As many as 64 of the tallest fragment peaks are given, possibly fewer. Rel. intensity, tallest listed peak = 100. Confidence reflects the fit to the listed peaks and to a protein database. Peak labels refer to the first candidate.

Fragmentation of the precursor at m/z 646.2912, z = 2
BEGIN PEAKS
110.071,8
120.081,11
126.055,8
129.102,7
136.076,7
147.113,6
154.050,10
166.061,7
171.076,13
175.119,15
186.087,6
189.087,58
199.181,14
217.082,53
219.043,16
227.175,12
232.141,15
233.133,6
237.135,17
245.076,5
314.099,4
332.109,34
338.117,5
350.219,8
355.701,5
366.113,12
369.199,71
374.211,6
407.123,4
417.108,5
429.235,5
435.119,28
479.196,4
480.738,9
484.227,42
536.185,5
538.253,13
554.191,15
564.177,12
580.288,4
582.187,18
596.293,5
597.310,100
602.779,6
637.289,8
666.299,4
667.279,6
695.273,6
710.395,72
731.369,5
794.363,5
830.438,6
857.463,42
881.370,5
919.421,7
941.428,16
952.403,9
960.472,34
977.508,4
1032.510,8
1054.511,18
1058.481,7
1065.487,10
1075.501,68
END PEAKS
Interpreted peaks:
- y1, 175.119
- y2, 232.141
- y3, 369.199
- y4, 484.227
- y5, 597.310
- y6, 710.395
- y6(2+), 355.701
- y7, 857.463
- y7(2+), 429.235
- y8, 960.472
- y8(2+), 480.738
- y9, 1075.501
- y9(2+), 538.253
- y10(2+), 602.779
- b2, 217.082
- b3, 332.109
- b4, 435.119
- b5, 582.187
- b6, 695.273
- y5-NH3, 580.288
- y9-NH3, 1058.481
- b3-H2O, 314.099
- b4-H2O, 417.108
- b5-H2O, 564.177
- a2, 189.087
- a4, 407.123
- a5, 554.191
- a6, 667.279
- prec-H2O(2+), 637.289
- int. IL-CO, 199.181
- int. DC, 219.043
- int. IL, 227.175
- int. ED, 245.076
- int. DCF, 366.113
- int. DCFI, 479.196
- Imm-H, 110.071
- Imm-F, 120.081
Interpretation: SEDCFILDHGR, firm, 99%
Chemical formula: C54H82N16O19S | Monoisotopic mass: 1290.5663 Da | Error: +1.2 ppm | Backbone bonds with an ion: 10 of 10 | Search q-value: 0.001

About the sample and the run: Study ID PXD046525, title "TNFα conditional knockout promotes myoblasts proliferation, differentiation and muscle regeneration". Organism of origin: Mus musculus. Experimental condition: material: primary myoblasts; genotype: floxed control (Tnf flox); time: 2 days differentiation; extract: cytoplasmic protein fraction. The peptides come from proteins digested with trypsin. Run on Orbitrap Exploris 480, fragmented with HCD.